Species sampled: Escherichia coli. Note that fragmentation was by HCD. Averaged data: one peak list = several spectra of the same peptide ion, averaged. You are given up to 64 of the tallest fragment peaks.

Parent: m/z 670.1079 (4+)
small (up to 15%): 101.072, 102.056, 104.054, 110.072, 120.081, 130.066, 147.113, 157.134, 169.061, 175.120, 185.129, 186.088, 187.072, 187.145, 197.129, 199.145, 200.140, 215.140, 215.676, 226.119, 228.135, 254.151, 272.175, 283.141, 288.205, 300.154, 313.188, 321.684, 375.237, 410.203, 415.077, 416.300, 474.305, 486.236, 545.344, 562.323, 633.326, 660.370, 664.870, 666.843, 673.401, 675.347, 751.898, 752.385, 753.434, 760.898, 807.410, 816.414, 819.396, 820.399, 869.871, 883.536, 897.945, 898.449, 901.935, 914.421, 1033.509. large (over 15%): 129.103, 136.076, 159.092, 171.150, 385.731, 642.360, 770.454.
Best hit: EGIWIEKLEHNPGQYIPQELRK
Confidence: high
Other candidates: none close
Modified residues: none | Monoisotopic mass: 2676.4024 Da
Ions assigned: 770.454 = y6, 136.076 = immonium Y, 385.731 = y6++, 159.092 = immonium W, 129.103 = y1-H2O, 816.414 = b14++, 283.141 = internal PGQ, 110.072 = immonium H, 673.401 = y5, 187.072 = b2, 807.410 = b14-H2O++, 186.088 = internal GQ, 416.300 = y3, 200.140 = y3-NH3++, 147.113 = y1, 752.385 = b13++, 545.344 = y4, 300.154 = b3, 101.072 = immonium Q, 486.236 = b4, 102.056 = a1, 226.119 = internal PQ, 169.061 = b2-H2O, 898.449 = b15++ iso1, 753.434 = y6-NH3, 897.945 = b15++, 675.347 = b11++, 883.536 = y7, 664.870 = y11++